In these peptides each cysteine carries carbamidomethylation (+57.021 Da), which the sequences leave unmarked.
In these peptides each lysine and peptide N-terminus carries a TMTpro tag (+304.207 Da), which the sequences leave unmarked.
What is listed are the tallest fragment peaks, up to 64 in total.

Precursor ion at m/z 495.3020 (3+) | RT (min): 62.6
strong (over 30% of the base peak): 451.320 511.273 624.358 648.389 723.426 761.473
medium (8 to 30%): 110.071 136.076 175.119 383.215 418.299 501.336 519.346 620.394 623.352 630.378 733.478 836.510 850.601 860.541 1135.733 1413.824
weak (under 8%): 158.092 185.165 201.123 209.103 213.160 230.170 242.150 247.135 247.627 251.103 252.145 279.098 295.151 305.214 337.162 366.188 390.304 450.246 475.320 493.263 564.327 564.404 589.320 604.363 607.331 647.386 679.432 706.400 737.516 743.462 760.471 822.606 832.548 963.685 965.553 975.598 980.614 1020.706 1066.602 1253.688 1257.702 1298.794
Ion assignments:
648.389,b3
624.358,y5
761.473,b4
511.273,y4
723.426,y6
175.119,y1
383.215,y3
860.541,b5
418.299,b1
519.346,b2
501.336,b2-H2O
630.378,b3-H2O
620.394,a3
733.478,a4
110.071,imm. H
836.510,y7
305.214,cleaved tag
607.331,y5-NH3
295.151,y2-NH3
185.165,internal LV-CO
366.188,y3-NH3
493.263,y4-H2O
390.304,a1
247.627,y4-NH3^2
706.400,y6-NH3
209.103,internal AH
242.150,internal LQ
743.462,b4-H2O
158.092,y1-NH3
450.246,internal LQAH
965.553,y8
832.548,a5
1066.602,y9
337.162,internal QAH
213.160,internal LV
ID: LTELVLQAHR, probability 0.99
PTMs: only the fixed ones; Chemical formula: C60[13C]7H115N17[15N]2O18; Theoretical neutral mass: 1482.8843 Da; Matched intensity: 74%; Bond coverage: 8 of 9; Protein match: Ras-related protein Rab-15 (Rab15, P35289); Measured neutral mass: 1482.884 Da; Residues whose order the peaks leave open: A8-H9

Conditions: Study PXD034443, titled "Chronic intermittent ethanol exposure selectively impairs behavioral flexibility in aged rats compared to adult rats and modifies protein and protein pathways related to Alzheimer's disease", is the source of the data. The sample originates from Rattus norvegicus. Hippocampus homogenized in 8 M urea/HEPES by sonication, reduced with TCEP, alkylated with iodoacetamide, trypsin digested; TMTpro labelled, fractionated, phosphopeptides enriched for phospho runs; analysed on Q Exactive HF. Recorded for this sample: material: hippocampus; time: young adult (8 weeks old at start); tmt mix: ethanol gavage and water gavage rats; fraction: 13. Protein cleavage by trypsin. MS used: Q Exactive HF.